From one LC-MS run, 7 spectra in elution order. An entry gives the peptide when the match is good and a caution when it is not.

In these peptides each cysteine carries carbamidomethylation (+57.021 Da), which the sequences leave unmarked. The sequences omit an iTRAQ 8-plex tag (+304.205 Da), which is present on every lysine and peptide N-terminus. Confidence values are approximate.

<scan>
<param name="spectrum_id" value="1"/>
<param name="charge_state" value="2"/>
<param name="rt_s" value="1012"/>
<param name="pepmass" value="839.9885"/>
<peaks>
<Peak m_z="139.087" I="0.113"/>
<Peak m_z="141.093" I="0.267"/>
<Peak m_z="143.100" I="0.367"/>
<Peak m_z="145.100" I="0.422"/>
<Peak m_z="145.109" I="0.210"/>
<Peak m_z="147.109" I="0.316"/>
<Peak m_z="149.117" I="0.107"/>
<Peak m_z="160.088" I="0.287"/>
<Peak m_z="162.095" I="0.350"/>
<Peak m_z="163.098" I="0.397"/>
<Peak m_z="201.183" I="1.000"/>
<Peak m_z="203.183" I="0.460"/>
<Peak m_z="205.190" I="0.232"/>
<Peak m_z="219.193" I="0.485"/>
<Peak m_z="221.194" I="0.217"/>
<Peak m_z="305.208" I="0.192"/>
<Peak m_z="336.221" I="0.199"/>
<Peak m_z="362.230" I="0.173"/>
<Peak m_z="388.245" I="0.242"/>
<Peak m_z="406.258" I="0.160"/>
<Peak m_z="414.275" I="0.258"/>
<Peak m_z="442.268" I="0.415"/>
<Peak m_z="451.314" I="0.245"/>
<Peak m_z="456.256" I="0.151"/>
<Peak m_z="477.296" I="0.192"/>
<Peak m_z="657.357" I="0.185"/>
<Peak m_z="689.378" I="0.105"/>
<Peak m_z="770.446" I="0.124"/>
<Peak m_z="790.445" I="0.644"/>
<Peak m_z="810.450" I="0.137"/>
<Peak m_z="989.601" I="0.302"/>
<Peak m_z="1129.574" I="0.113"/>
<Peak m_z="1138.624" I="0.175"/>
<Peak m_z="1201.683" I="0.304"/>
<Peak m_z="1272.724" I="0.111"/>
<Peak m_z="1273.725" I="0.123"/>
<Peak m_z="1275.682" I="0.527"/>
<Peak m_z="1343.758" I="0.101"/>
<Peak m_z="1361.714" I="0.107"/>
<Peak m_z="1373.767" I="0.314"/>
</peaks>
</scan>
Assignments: 456.256 (y4) | 989.601 (y6 +TK) | 1201.683 (y8 +PD) | 1272.724 (y9 +A) | 406.258 (b1 +T) | 477.296 (b2 +A) | 689.378 (b4 +PD) | 1273.725 (y9 M+1)
Putative IDs:
  TAPDTKPSPR as its M+1 isotope: 0.70

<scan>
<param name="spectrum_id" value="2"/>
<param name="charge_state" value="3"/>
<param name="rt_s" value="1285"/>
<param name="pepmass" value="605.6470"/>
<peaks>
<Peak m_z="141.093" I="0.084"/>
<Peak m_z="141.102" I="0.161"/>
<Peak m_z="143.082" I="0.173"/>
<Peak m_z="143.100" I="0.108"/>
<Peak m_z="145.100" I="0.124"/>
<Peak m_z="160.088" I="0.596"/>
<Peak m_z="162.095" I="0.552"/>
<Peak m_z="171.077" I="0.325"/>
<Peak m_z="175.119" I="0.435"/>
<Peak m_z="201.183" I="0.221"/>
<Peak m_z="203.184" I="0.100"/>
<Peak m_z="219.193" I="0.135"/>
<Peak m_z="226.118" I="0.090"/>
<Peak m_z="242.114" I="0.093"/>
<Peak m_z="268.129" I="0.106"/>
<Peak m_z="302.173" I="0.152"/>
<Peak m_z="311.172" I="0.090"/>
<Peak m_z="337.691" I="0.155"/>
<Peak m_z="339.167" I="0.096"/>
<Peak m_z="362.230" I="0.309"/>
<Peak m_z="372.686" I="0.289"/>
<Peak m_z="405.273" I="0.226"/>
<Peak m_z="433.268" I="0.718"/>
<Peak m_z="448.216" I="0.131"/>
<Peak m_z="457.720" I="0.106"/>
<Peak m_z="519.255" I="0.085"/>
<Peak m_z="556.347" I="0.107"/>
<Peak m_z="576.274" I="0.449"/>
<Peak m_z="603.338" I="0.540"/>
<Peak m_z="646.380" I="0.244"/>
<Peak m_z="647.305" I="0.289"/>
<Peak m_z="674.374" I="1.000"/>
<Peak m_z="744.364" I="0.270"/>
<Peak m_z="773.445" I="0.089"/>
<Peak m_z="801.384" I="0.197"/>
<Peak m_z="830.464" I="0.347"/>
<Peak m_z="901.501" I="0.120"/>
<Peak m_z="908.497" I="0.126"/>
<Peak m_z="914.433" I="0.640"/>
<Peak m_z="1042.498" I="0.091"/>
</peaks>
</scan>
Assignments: 175.119 (y1 +R) | 448.216 (y4 +TGD) | 519.255 (y5 +A) | 576.274 (y6 +G) | 647.305 (y7 +A) | 744.364 (y8 +P) | 372.686 (y8 2+) | 801.384 (y9 +G) | 914.433 (y10 +P[+15.9949]) | 457.720 (y10 2+) | 1042.498 (y12 +GA) | 362.230 (b1 +G) | 433.268 (b2 +A) | 603.338 (b4 +P[+15.9949]G) | 674.374 (b5 +A) | 773.445 (b6 +V) | 830.464 (b7 +G) | 901.501 (b8 +A) | 405.273 (a2) | 646.380 (a5) | 143.082 (internal P[+15.9949]G-CO) | 171.077 (internal P[+15.9949]G) | 226.118 (internal GPA) | 242.114 (internal AP[+15.9949]G) | 268.129 (internal P[+15.9949]GP) | 339.167 (internal AP[+15.9949]GP)
Putative IDs:
  GAP[+15.9949]GAVGAP[+15.9949]GPAGATGDR: 0.75

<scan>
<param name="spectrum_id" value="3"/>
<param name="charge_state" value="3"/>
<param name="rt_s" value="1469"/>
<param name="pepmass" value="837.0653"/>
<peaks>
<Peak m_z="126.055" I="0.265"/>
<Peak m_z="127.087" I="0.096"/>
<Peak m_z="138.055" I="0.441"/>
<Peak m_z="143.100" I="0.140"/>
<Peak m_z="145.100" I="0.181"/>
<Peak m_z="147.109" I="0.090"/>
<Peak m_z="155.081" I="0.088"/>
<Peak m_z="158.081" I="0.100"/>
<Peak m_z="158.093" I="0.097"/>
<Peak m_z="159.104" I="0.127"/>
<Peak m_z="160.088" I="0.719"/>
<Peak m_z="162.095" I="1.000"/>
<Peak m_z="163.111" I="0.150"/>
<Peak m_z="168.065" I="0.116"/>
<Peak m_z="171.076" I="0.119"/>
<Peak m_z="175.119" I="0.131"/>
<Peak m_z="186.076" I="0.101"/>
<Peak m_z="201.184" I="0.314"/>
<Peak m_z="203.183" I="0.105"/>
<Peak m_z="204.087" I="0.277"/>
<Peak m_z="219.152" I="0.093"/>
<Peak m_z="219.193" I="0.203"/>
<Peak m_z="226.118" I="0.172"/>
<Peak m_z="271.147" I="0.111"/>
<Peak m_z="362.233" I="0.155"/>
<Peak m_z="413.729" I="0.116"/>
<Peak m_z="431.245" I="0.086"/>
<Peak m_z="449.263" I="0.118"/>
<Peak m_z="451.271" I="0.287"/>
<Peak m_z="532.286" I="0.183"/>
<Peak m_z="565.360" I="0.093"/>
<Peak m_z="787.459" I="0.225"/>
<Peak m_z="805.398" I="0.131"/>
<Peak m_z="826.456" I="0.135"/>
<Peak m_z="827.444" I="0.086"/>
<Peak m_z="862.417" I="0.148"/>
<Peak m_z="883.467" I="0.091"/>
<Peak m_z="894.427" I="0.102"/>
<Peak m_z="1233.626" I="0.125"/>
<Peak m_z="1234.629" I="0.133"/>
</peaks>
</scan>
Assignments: 175.119 (y1 +R) | 826.456 (y8) | 413.729 (y8 2+) | 883.467 (y9 +G) | 362.233 (b1 +G) | 158.093 (y1-NH3)
Putative IDs:
  GEPGDDGPSGAEGPPGPQGLAGQR as its M+2 isotope: 0.55

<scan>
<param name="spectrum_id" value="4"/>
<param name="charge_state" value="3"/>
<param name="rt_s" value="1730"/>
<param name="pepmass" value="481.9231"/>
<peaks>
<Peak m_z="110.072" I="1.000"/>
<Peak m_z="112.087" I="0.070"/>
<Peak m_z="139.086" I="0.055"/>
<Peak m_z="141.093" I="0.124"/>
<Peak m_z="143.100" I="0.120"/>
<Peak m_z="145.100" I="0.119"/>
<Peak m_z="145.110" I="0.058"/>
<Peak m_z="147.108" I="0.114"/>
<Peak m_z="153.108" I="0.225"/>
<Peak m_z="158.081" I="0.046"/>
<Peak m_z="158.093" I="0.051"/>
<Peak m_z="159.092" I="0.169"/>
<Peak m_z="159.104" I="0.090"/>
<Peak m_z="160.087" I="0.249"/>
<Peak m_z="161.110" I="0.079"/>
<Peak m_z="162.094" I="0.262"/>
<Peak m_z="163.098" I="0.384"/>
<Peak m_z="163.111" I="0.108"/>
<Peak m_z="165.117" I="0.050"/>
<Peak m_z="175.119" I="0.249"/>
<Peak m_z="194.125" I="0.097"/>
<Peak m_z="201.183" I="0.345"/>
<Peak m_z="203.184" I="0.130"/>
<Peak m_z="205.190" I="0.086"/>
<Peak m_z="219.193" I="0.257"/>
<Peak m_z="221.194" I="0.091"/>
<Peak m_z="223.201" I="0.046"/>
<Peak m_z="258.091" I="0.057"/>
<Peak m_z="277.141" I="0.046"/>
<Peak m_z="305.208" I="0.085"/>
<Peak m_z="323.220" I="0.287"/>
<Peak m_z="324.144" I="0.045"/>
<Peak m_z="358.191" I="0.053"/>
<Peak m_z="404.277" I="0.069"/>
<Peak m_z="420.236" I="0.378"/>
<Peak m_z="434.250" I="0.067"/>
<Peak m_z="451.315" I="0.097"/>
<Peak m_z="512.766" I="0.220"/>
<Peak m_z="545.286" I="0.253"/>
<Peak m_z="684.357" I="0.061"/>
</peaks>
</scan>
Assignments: 175.119 (y1 +R) | 545.286 (y4 +PCL) | 512.766 (y7 2+ +WHR) | 420.236 (b1 +D) | 158.093 (y1-NH3) | 684.357 (y5-NH3) | 110.072 (H immonium) | 112.087 (R-NH3 immonium) | 159.092 (W immonium)
Putative IDs:
  DWHRPCLR: 0.45

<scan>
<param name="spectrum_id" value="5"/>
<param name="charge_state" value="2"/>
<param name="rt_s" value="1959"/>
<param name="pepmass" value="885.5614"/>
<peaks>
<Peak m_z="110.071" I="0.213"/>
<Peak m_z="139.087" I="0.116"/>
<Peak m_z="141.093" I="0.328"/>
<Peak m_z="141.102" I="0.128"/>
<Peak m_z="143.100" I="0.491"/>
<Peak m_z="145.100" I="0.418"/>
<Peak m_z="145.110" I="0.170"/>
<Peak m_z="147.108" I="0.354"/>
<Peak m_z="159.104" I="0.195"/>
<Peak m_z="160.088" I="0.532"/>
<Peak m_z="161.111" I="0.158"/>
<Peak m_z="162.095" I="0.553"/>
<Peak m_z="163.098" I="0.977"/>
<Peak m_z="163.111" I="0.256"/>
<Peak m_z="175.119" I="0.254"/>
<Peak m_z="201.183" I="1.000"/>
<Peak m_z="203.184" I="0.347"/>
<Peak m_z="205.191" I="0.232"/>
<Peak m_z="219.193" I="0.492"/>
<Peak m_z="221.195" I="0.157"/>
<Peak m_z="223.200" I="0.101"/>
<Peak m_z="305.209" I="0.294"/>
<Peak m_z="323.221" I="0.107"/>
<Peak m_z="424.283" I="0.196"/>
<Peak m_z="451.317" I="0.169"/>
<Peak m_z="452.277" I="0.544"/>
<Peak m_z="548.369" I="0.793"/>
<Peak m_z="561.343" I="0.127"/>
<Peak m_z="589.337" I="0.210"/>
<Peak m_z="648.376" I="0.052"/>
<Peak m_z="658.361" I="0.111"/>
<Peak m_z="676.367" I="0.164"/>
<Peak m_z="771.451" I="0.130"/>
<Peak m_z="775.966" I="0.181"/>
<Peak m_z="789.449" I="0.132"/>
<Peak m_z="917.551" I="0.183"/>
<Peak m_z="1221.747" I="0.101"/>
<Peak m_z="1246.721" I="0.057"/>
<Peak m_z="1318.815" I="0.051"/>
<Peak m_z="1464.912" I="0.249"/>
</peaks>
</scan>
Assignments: 451.317 (y1 +K) | 548.369 (y2 +P) | 452.277 (b1 +F) | 589.337 (b2 +H) | 676.367 (b3 +S) | 789.449 (b4 +L) | 1221.747 (b5 +K) | 1318.815 (b6 +P) | 658.361 (b3-H2O) | 771.451 (b4-H2O) | 424.283 (a1) | 561.343 (a2) | 648.376 (a3) | 110.071 (H immonium) | 305.209 (whole tag)
Putative IDs:
  FHSLKPK as its M+1 isotope: 0.99
Calculated monoisotopic mass: 1768.1128 Da | Cleavages seen: 6 of 6

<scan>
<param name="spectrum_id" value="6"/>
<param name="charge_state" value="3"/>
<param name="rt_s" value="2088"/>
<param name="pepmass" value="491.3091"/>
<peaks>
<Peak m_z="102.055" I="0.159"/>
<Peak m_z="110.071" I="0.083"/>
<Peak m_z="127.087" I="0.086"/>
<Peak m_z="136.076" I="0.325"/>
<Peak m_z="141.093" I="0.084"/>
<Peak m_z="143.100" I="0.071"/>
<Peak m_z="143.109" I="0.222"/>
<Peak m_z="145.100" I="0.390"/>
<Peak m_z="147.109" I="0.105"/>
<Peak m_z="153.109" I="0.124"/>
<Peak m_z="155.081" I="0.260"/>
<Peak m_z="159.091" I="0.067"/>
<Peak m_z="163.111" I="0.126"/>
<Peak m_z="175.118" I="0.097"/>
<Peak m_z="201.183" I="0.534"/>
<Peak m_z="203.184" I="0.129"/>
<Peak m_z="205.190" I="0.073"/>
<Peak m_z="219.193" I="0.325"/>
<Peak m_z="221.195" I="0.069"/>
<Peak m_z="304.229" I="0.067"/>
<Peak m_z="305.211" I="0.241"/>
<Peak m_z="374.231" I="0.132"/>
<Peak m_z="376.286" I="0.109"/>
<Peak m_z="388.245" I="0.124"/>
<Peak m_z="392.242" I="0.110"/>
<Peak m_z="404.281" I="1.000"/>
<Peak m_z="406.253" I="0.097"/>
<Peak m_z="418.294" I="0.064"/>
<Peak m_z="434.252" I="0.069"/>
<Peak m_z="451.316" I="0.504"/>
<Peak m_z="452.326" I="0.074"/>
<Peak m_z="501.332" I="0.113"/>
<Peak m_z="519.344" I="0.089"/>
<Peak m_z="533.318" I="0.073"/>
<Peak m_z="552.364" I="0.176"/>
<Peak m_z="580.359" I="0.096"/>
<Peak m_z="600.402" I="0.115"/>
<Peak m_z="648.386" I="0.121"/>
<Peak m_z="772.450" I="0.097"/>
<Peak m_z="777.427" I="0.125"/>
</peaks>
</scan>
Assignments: 451.316 (y1 +K) | 552.364 (y2 +T) | 772.450 (y4 +GY) | 533.318 (y7 2+ +PVP) | 404.281 (b1 +V) | 501.332 (b2 +P) | 600.402 (b3 +V) | 376.286 (a1) | 136.076 (Y immonium) | 305.211 (whole tag)
Putative IDs:
  VPVPGYTK as its M+3 isotope: 0.99
Calculated monoisotopic mass: 1467.8911 Da | Cleavages seen: 6 of 7

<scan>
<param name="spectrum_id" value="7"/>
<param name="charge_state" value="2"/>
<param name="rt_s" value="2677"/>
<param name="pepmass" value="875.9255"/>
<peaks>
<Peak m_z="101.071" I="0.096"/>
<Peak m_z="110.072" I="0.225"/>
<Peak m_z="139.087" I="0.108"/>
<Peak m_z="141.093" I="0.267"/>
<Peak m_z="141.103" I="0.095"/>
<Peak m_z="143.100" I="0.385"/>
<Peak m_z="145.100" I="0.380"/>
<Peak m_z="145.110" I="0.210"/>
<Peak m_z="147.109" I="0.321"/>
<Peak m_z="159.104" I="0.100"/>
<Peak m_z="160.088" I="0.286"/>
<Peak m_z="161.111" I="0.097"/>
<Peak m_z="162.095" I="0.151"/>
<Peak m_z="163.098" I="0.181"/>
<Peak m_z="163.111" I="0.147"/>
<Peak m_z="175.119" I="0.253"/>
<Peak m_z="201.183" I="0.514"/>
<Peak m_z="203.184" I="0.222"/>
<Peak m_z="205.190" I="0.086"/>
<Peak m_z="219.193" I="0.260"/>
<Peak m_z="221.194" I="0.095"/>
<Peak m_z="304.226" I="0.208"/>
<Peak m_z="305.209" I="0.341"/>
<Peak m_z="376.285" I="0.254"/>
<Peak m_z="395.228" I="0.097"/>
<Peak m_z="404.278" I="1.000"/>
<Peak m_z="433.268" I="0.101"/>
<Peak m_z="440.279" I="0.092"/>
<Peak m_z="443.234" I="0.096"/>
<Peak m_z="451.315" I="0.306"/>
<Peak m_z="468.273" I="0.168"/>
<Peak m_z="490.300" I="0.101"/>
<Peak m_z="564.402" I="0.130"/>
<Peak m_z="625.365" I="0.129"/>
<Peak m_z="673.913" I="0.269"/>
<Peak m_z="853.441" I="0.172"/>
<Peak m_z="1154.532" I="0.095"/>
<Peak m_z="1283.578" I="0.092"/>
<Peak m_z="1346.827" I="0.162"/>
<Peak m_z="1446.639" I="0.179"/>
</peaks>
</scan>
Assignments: 175.119 (y1 +R) | 490.300 (y4 +TLT) | 853.441 (y7 +FSE) | 1154.532 (y10 +GED) | 1283.578 (y11 +E) | 468.273 (b1 +Y) | 440.279 (a1)
Putative IDs:
  YEGEDFSETLTR: 0.85
Calculated monoisotopic mass: 1749.8364 Da | Precursor error: +0.0 ppm | Cleavages seen: 5 of 11

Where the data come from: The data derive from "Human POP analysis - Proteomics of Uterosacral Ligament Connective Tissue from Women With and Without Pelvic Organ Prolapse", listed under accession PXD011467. Origin (species): Homo sapiens. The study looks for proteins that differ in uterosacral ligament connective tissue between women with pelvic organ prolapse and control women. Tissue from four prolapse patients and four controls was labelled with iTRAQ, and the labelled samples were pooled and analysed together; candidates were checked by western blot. Experimental condition: material: uterosacral ligament connective tissue. The proteins had been digested by trypsin. The instrument was Q Exactive.